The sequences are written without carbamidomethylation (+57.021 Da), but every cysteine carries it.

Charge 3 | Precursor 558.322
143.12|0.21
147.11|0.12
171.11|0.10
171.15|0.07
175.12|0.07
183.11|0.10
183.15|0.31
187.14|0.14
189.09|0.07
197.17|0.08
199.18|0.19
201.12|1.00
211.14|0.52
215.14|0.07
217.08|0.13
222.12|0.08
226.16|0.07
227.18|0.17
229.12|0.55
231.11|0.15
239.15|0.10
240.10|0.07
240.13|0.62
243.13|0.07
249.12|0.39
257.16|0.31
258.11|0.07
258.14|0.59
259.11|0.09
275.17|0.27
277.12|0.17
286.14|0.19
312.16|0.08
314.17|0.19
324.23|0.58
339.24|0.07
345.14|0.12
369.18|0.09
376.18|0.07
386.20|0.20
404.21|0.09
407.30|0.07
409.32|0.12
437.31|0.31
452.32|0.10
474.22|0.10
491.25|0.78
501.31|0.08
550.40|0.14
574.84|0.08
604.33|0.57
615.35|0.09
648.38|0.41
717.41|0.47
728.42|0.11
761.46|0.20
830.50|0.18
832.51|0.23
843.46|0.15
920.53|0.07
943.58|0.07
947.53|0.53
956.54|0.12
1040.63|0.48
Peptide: VEFEKPLILLSEQK
Chance of being right: 99%
Other candidates: n/a
PTMs: none
Molecular formula: C78H129N17O23
Matched intensity: 69%
Cleavages seen: 11 of 13
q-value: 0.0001
Species: Madurella mycetomatis
Order taken from the database: V1-E2, E4-K5
Fragment ions: {"y1": 147.11, "y2": 275.17, "y3": 404.21, "y4": 491.25, "y5": 604.33, "y6": 717.41, "y7": 830.50, "y8": 943.58, "y9": 1040.63, "b2": 229.12, "b3": 376.18, "b7": 843.46, "b8": 956.54, "y2-18": 257.16, "y2-17": 258.14, "y3-18": 386.20, "y4-17": 474.22, "a2": 201.12, "internal-PL-28": 183.15, "internal-SE-28": 189.09, "internal-LI-28": 199.18, "internal-PL": 211.14, "internal-SE": 217.08, "internal-KP": 226.16, "internal-LI": 227.18, "internal-EQ-18": 240.10, "internal-EF-28": 249.12, "internal-EQ": 258.11, "internal-EF-18": 259.11, "internal-EF": 277.12, "internal-PLI": 324.23, "internal-KPL": 339.24, "internal-SEQ": 345.14, "internal-PLIL": 437.31, "internal-KPLI": 452.32, "internal-PLILL": 550.40}

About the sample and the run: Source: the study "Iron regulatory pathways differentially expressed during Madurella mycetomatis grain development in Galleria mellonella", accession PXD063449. Sample organism: Madurella mycetomatis. The protein sample was treated with trypsin for digestion. These are HCD spectra acquired on Q Exactive.